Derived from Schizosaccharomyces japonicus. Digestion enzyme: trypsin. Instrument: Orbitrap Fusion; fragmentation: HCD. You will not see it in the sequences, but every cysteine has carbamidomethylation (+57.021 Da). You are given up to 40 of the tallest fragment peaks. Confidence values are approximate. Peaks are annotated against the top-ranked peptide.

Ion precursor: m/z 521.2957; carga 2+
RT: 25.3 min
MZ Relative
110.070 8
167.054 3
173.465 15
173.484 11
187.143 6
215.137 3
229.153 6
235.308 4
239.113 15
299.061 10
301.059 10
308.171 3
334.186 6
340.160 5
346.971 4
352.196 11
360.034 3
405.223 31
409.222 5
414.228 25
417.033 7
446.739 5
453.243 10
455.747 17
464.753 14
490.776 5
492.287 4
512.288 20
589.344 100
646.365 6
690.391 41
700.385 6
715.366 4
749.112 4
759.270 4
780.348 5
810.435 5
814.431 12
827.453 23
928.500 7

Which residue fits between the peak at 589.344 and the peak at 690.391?
Observed difference: 101.047. Matching residue: threonine (T). Residue mass: 101.048.

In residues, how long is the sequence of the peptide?
Peptide length = 9 residues.

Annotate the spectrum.
492.29 -> y4, 589.34 -> y5 +P, 690.39 -> y6 +T, 827.45 -> y7 +H, 414.23 -> y7++, 928.50 -> y8 +T, 464.75 -> y8++, 215.14 -> b2 +IT, 352.20 -> b3 +H, 453.24 -> b4 +T, 405.22 -> y7-H2O++, 455.75 -> y8-H2O++, 334.19 -> b3-H2O, 187.14 -> a2, 512.29 -> p-H2O++, 239.11 -> internal TH, 340.16 -> internal THT, 110.07 -> Imm-H

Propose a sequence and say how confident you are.
ITHTPIGFR, high